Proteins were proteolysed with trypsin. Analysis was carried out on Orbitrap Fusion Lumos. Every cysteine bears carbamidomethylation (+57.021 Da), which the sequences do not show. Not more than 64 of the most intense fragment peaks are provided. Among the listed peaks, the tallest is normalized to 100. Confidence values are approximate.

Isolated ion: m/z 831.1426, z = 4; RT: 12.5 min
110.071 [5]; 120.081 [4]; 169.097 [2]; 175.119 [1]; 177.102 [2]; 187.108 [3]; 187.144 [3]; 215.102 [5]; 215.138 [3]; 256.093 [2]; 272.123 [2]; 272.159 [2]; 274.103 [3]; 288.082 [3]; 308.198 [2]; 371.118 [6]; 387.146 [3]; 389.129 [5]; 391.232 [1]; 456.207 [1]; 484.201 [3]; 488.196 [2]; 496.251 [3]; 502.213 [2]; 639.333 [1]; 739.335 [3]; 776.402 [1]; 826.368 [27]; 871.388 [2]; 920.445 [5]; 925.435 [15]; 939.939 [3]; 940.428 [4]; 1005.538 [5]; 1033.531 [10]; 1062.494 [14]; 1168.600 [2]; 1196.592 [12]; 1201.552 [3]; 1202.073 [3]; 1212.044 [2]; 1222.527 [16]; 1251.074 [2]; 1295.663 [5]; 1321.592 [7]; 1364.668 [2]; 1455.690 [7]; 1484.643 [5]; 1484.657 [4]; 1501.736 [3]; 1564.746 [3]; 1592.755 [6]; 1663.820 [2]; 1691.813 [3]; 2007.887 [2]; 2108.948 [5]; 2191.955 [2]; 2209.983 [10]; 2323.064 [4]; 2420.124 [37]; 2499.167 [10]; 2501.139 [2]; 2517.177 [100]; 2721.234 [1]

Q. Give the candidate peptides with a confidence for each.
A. VDGDTLGFPPLTTEHSGIYVCHVSNEFSSR
Assignment confidence: 0.99

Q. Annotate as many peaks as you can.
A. y22+ at 2517.177, y21+ at 2420.124, y7+ at 826.368, y10+ at 1222.527, y8+ at 925.435, y9+ at 1062.494, y22-H2O+ at 2499.167, y19+ at 2209.983, y11+ at 1321.592, y18+ at 2108.948, imm. H at 110.071, b2+ at 215.102, int. DGDT at 389.129, y20+ at 2323.064, imm. F at 120.081, y12+ at 1484.657, y6+ at 739.335, y4+ at 496.251, int. GDT at 274.103, int. TL at 215.138, b4+ at 387.146, y16++ at 939.939, y21-H2O++ at 1201.552, int. TL-CO at 187.144, int. DGD at 288.082, a2+ at 187.108, int. TLG at 272.159, b5+ at 488.196, y19-H2O+ at 2191.955, y17+ at 2007.887, b3+ at 272.123, int. GDT-H2O at 256.093, int. PPL at 308.198, y1+ at 175.119, y24+ at 2721.234, int. PPLTTE at 639.333

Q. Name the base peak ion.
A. The ion observed at m/z 2517.177 is y22+. It represents the last 22 residues (PPLTTEHSGIYVCHVSNEFSSR), charge 1+.

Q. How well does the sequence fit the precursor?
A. By calculation the m/z is 831.1425, which means an error of +0.1 ppm.

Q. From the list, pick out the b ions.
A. b2, b3, b4 and b5.